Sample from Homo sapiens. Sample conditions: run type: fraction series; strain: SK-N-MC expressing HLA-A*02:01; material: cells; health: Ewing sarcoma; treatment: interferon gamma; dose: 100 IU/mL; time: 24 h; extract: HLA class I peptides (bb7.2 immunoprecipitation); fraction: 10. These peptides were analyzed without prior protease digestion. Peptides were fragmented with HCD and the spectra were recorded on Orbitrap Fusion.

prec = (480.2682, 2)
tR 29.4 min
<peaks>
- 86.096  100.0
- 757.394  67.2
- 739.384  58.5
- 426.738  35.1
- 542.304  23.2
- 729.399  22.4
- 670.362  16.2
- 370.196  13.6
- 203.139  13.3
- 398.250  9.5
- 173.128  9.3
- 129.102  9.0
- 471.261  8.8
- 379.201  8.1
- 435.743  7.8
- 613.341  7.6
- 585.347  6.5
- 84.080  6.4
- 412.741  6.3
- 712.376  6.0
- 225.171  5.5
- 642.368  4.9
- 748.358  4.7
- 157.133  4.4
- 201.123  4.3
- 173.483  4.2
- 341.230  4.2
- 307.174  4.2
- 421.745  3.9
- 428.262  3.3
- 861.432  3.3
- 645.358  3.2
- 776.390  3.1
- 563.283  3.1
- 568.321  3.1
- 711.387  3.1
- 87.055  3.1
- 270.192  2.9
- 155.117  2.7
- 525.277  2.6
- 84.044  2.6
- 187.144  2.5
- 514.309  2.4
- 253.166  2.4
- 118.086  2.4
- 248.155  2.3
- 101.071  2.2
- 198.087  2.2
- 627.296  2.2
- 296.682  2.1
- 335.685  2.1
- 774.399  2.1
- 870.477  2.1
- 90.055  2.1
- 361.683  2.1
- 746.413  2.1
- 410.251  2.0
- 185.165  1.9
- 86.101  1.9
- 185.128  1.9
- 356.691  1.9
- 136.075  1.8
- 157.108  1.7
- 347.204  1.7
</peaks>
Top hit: RIASNAGSIA (prob. 99%)
Modifications: none
Molecular formula: C39H70N14O14
Theoretical neutral mass: 958.5196 Da
Intensity explained: 79%
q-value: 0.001
From protein: Large ribosomal subunit protein uL14 (RPL23, P62829)
Observed mass: 958.522 Da
Order taken from the database: R1-I2
Assignments:
- 86.096: Imm-L/I
- 87.055: Imm-N
- 90.055: y1
- 173.128: internal-SI-CO
- 185.128: y2-H2O
- 201.123: internal-SI
- 203.139: y2
- 253.166: b2-NH3
- 270.192: b2
- 307.174: b6(2+)
- 335.685: b7(2+)
- 341.230: b3
- 370.196: b8-H2O(2+)
- 379.201: b8(2+)
- 410.251: b4-H2O
- 426.738: b9-H2O(2+)
- 428.262: b4
- 435.743: b9(2+)
- 471.261: precursor-H2O(2+)
- 514.309: a5
- 525.277: b5-NH3
- 542.304: b5
- 585.347: a6
- 613.341: b6
- 642.368: a7
- 670.362: b7
- 729.399: a8
- 739.384: b8-H2O
- 757.394: b8
- 870.477: b9